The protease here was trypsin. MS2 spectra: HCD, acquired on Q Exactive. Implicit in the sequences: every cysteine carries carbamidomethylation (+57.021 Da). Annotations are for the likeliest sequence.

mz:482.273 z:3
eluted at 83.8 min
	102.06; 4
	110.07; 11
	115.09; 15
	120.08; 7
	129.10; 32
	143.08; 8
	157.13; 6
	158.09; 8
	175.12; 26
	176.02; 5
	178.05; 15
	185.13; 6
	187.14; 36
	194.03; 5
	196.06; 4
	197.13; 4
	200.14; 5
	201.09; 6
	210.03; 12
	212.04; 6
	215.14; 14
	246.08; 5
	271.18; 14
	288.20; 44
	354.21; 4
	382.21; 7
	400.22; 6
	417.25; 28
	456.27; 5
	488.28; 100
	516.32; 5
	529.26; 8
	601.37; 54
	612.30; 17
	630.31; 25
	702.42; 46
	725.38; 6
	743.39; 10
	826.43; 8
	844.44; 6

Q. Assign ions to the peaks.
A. y1 +R = 175.12 | y2 +L = 288.20 | y3 +E = 417.25 | y4 +A = 488.28 | y5 +L = 601.37 | y6 +T = 702.42 | b2 +AA = 143.08 | b3 +K = 271.18 | b4 +E = 400.22 | b5 +E = 529.26 | b6 +T = 630.31 | b7 +L = 743.39 | b8 +T = 844.44 | y1-17 = 158.09 | b4-18 = 382.21 | b6-18 = 612.30 | b7-18 = 725.38 | b8-18 = 826.43 | a2 = 115.09 | internal LA-28 = 157.13 | internal LA = 185.13 | internal TL-28 = 187.14 | internal TL-18 = 197.13 | internal AK = 200.14 | internal AE = 201.09 | internal TL = 215.14 | imm. E = 102.06

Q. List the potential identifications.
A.
1. AAKEETLTLAELR - very high

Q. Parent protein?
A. Uncharacterized protein (LtaPh_1415400, A0A640KCN8, Leishmania tarentolae), residues 258 to 270.

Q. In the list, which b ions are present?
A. b2, b3, b4, b5, b6, b7 and b8.

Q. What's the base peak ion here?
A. The ion observed at m/z 488.28 is y4. It represents the last 4 residues (AELR), charge 1+.